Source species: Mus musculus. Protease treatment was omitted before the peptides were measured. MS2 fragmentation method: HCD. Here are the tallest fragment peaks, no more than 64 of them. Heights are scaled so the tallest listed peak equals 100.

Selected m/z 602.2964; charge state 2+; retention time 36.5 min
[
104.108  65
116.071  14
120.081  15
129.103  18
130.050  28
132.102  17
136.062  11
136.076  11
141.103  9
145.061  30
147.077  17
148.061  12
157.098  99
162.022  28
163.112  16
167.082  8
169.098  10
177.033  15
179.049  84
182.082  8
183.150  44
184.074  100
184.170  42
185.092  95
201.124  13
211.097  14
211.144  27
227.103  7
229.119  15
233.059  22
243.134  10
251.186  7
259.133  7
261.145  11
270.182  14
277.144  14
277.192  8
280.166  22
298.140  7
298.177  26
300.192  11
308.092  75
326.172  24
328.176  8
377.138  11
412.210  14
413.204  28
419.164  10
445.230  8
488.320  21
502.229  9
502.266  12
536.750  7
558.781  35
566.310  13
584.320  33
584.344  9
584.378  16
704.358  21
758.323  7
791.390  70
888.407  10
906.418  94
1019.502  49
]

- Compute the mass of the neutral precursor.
  (m/z − 1.00728) × 2 = 1202.578 Da.

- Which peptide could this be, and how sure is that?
  SPLDSTARDEL [0.99]

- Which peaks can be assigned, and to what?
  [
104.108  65 unassigned
116.071  14 unassigned
120.081  15 unassigned
129.103  18 unassigned
130.050  28 unassigned
132.102  17 y1
136.062  11 unassigned
136.076  11 unassigned
141.103  9 unassigned
145.061  30 unassigned
147.077  17 unassigned
148.061  12 unassigned
157.098  99 a2
162.022  28 unassigned
163.112  16 unassigned
167.082  8 b2-18
169.098  10 unassigned
177.033  15 unassigned
179.049  84 unassigned
182.082  8 unassigned
183.150  44 unassigned
184.074  100 unassigned
184.170  42 unassigned
185.092  95 b2
201.124  13 unassigned
211.097  14 unassigned
211.144  27 unassigned
227.103  7 unassigned
229.119  15 unassigned
233.059  22 unassigned
243.134  10 y2-18
251.186  7 unassigned
259.133  7 unassigned
261.145  11 y2
270.182  14 a3
277.144  14 unassigned
277.192  8 unassigned
280.166  22 b3-18
298.140  7 unassigned
298.177  26 b3
300.192  11 unassigned
308.092  75 unassigned
326.172  24 int(PLD)
328.176  8 unassigned
377.138  11 unassigned
412.210  14 unassigned
413.204  28 b4
419.164  10 unassigned
445.230  8 unassigned
488.320  21 unassigned
502.229  9 unassigned
502.266  12 unassigned
536.750  7 b10^2
558.781  35 y10^2
566.310  13 unassigned
584.320  33 unassigned
584.344  9 unassigned
584.378  16 unassigned
704.358  21 y6
758.323  7 unassigned
791.390  70 y7
888.407  10 y8-18
906.418  94 y8
1019.502  49 y9
]